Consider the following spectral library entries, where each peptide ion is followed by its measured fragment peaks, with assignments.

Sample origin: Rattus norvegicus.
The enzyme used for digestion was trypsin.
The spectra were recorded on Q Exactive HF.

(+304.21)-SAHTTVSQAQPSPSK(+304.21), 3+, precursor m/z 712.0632
1315.69 = 14 [b10]
1204.66 = 13
1187.63 = 42 [b9]
1116.60 = 33 [b8]
1098.59 = 38 [b8-H2O]
1088.60 = 8 [a8]
1080.58 = 5
1070.59 = 5
1018.59 = 3 [y7]
1005.57 = 17
988.54 = 19 [b7]
983.55 = 2
970.53 = 34 [b7-H2O]
930.52 = 11 [y6-NH3]
929.54 = 3 [y6-H2O]
901.51 = 25 [b6]
883.50 = 31 [b6-H2O]
873.51 = 11 [a6]
857.48 = 7
819.49 = 90 [y5]
818.49 = 4
802.44 = 33 [b5]
801.48 = 4 [y5-H2O]
784.43 = 52 [b5-H2O]
766.42 = 14
758.41 = 11
756.43 = 3
740.40 = 6
732.42 = 4
722.44 = 25 [y4]
701.39 = 21 [b4]
649.84 = 2 [b10-NH3++]
649.35 = 2 [b10-H2O++]
635.40 = 100 [y3]
634.40 = 5
600.34 = 23 [b3]
585.81 = 3 [b9-NH3++]
585.32 = 4 [b9-H2O++]
572.35 = 3 [a3]
538.35 = 12 [y2]
494.28 = 6
476.76 = 4
465.27 = 4 [y6-H2O++]
463.28 = 6 [b2]
451.32 = 14 [y1]
428.25 = 4
410.25 = 3 [y5++]
392.25 = 2 [b1]
392.22 = 2
388.29 = 2
329.18 = 3
328.20 = 2
328.16 = 2 [int. QAQ]
323.23 = 7
305.21 = 4 [cleaved tag]
287.14 = 4 [int. SQA]
230.17 = 4
216.10 = 6 [int. SQ]
200.10 = 2 [int. QA]
185.09 = 8 [int. PS]
167.08 = 2 [int. PS-H2O]
157.10 = 6 [int. PS-CO]
138.05 = 3
110.07 = 4 [imm(H)]
Match probability: 0.99

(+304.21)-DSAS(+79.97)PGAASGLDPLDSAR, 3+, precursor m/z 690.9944
1101.55 = 11 [y11]
1030.52 = 26 [y10]
943.48 = 25 [y9]
886.46 = 3 [y8]
872.44 = 36 [b7-H3PO4]
844.45 = 15
801.41 = 78 [b6-H3PO4]
773.38 = 12 [y7]
745.31 = 3 [b4]
744.38 = 19 [b5-H3PO4]
716.39 = 41
663.40 = 3
661.45 = 7
658.35 = 100 [y6]
647.33 = 37 [b4-H3PO4]
641.33 = 3 [y6-NH3]
629.32 = 3
604.36 = 6
590.35 = 8
578.31 = 4 [b3]
507.28 = 3 [b2]
506.75 = 5 [y10-H2O++]
505.30 = 3
451.32 = 24
450.19 = 6
448.22 = 3 [y4]
420.24 = 9 [b1]
418.30 = 3
388.29 = 5
366.27 = 3
363.69 = 3
349.69 = 4
348.26 = 11
333.19 = 17 [y3]
326.17 = 3 [int. LDP]
324.17 = 5
323.22 = 7
305.21 = 9 [cleaved tag]
297.16 = 3 [int. PGAA]
230.17 = 6
228.13 = 6
226.12 = 6 [int. PGA]
216.10 = 6 [y4-NH3++]
204.09 = 4
201.12 = 3
200.14 = 13
195.09 = 2
185.09 = 3
183.15 = 2
183.11 = 3
175.12 = 14 [y1]
167.08 = 5
159.09 = 4
159.08 = 3 [int. SA]
155.12 = 5
155.08 = 7 [int. PG]
153.07 = 3
152.06 = 3
141.10 = 3
138.05 = 7
136.08 = 11
120.08 = 7
115.09 = 4
110.07 = 21
Match probability: 0.99

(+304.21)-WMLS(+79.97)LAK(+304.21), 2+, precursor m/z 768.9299
1456.88 = 43
1438.87 = 96
1420.86 = 3
1300.76 = 16
1296.74 = 8
1282.75 = 100
1278.74 = 41
1265.73 = 6
1209.71 = 7
1206.70 = 3
1134.67 = 7
1006.57 = 6
988.56 = 12 [b6-H3PO4]
966.60 = 3
948.59 = 20 [y6-H3PO4]
935.53 = 3
917.52 = 12 [b5-H3PO4]
902.53 = 3
889.53 = 4
822.45 = 3
817.55 = 18 [y5-H3PO4]
804.44 = 16 [b4-H3PO4]
735.42 = 16 [b3]
732.46 = 3
722.47 = 3
706.40 = 39
705.40 = 3
704.46 = 14 [y4-H3PO4]
678.41 = 2
635.44 = 9 [y3]
635.37 = 20
622.33 = 22 [b2]
607.37 = 2
594.33 = 3 [a2]
564.33 = 6
546.32 = 3
522.36 = 15 [y2]
491.29 = 30 [b1]
463.30 = 10 [a1]
451.32 = 23 [y1]
402.23 = 4
388.29 = 6
355.20 = 2
353.71 = 4
348.26 = 5
305.21 = 20 [cleaved tag]
304.23 = 3
268.17 = 4
256.13 = 2
248.19 = 5
240.13 = 3
233.18 = 5
232.18 = 3
230.17 = 17
197.13 = 5
175.12 = 2
173.13 = 2
169.13 = 8
169.10 = 4
167.08 = 4
159.09 = 3 [imm(W)]
136.08 = 5
120.08 = 31
110.07 = 7
Match probability: 0.99

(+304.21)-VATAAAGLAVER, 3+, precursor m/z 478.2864
1305.74 = 7
1151.73 = 33
1121.61 = 12
846.50 = 13 [b7]
794.47 = 12
786.45 = 16 [y8]
718.44 = 23 [b5]
715.41 = 38 [y7]
706.44 = 64
654.34 = 11
647.41 = 59 [b4]
644.37 = 65 [y6]
629.39 = 26 [b4-H2O]
609.38 = 19
598.39 = 7
597.32 = 13
596.83 = 9
596.38 = 19
587.35 = 12 [y5]
558.36 = 42 [b3-H2O]
552.37 = 22
543.32 = 27
535.30 = 9
532.38 = 14
525.31 = 28
525.30 = 15
515.33 = 9
504.38 = 16
499.30 = 8
475.32 = 17 [b2]
474.27 = 42 [y4]
472.32 = 21
451.32 = 54
442.27 = 33
440.28 = 100
436.23 = 26
418.30 = 10
414.28 = 13
404.28 = 36 [b1]
403.23 = 16 [y3]
388.29 = 17
376.29 = 8 [a1]
359.72 = 8
337.16 = 32
323.23 = 36
305.21 = 39 [cleaved tag]
270.11 = 12
249.16 = 13
242.15 = 7 [int. AGL]
235.12 = 15
230.17 = 12
221.64 = 21
220.65 = 36
213.09 = 8
209.10 = 27
207.64 = 38
183.15 = 34
175.12 = 37 [y1]
169.13 = 12
143.12 = 10
136.08 = 14
120.08 = 54
115.09 = 9
110.07 = 71
Match probability: 0.99